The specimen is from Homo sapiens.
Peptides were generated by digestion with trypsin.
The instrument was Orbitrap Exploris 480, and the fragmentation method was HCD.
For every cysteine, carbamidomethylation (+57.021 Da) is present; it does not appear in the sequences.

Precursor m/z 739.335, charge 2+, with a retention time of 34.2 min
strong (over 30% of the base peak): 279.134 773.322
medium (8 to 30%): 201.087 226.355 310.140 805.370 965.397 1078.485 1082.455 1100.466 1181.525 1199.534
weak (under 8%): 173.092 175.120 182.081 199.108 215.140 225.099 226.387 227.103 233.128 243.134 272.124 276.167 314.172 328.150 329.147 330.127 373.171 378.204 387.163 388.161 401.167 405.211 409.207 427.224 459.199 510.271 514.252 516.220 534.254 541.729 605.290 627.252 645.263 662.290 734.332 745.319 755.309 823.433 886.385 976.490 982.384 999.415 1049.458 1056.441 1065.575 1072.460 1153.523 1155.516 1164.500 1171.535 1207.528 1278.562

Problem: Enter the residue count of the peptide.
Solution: Residues: 13.

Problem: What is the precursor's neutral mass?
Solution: A neutral mass of 1476.655 Da follows from (m/z − 1.00728) × 2.

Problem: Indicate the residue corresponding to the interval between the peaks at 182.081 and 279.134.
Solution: The distance between the peaks is 97.053, which fits the residue mass of proline (P), 97.053.

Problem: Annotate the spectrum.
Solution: y1 +Y 182.081 | y2 +P 279.134 | y3 +V 378.204 | b2 +HS 225.099 | b3 +Y 388.161 | b4 +A 459.199 | b5 +G 516.220 | b6 +E 645.263 | b7 +Q 773.322 | b7++ 387.163 | b9 +PE 999.415 | b10 +T 1100.466 | b11 +V 1199.534 | b6-H2O 627.252 | b7-H2O 755.309 | b9-NH3 982.384 | b10-H2O 1082.455 | b10-H2O++ 541.729 | b11-H2O 1181.525 | a11 1171.535 | PE-CO internal 199.108 | PE internal 227.103 | PET-H2O internal 310.140 | PET internal 328.150

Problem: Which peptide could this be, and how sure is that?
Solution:
* HSYAGEQPETVPY (99%)